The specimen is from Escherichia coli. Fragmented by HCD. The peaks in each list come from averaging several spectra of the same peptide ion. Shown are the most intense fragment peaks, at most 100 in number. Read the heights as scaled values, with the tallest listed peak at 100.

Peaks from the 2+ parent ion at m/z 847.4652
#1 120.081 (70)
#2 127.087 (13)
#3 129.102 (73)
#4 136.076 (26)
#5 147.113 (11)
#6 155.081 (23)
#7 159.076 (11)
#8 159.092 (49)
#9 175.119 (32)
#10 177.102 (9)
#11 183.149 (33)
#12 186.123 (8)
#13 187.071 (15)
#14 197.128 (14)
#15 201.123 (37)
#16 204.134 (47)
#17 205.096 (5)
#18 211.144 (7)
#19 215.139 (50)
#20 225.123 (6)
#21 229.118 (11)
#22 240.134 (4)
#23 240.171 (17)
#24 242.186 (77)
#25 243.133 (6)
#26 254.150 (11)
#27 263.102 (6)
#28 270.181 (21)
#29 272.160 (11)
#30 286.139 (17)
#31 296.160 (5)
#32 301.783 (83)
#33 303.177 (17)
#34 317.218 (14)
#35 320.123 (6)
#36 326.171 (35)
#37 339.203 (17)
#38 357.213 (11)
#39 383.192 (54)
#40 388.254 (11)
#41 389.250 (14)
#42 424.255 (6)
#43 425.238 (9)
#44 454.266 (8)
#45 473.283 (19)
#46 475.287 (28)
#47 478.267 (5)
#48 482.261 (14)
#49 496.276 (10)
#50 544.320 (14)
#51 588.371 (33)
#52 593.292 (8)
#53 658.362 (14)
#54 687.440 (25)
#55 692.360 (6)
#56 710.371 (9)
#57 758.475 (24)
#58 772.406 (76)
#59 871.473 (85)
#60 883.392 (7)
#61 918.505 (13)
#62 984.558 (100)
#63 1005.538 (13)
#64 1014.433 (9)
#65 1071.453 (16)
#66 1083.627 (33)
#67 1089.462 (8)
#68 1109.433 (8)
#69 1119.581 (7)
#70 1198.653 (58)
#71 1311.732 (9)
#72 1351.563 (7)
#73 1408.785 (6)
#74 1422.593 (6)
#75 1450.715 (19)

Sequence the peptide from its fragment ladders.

The precursor ion (m/z 847.4652, charge 2+) has a neutral mass of 1692.916 Da.

From a start of water plus a proton (19.018), the y ions read from the C-terminal end:
y1 175.119: +156.101 = R
y2 303.177: +128.058 = Q
y4 473.283: +170.106 = perhaps A + V, or G + L/I (order unknown)
y5 544.320: +71.037 = A
y6 658.362: +114.042 = N
y7 772.406: +114.044 = N
y8 871.473: +99.067 = V
y9 984.558: +113.085 = L/I
y10 1083.627: +99.069 = V
y11 1198.653: +115.026 = D
y12 1311.732: +113.079 = L/I
y13 1408.785: +97.053 = P
The gap from the last y ion to the whole peptide (MH+) is 285.14, which corresponds to perhaps E + R, or V + W (order unknown)

In the b series, reading runs from the N-terminus and begins at a proton (1.007):
b2 229.118: +228.111 = perhaps D + L/I, or E + V, or M + P (order unknown)
b3 286.139: +57.021 = G
b4 383.192: +97.053 = P
b5 496.276: +113.084 = L/I
b7 710.371: +214.095 = perhaps D + V (order unknown)

These steps get as far as [228.111 Da]GPLDVLVNNA[170.106 Da]QR, leaving the gaps open. Read L as L or I.

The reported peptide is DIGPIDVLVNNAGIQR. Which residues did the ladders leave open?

- DI: calculated 228.111, observed 228.111
- GI: calculated 170.106, observed 170.106
Peptide mass: 1692.916 Da (calculated).

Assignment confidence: 0.99
Ions assigned: 175.119: y1; 201.123: a2; 229.118: b2; 286.139: b3; 303.177: y2; 326.171: PID internal; 383.192: b4; 425.238: PIDV internal; 473.283: y4; 478.267: b5-H2O; 496.276: b5; 544.320: y5; 593.292: b6-H2O; 658.362: y6; 692.360: b7-H2O; 710.371: b7; 772.406: y7; 871.473: y8; 984.558: y9; 1083.627: y10; 1198.653: y11; 1311.732: y12; 1408.785: y13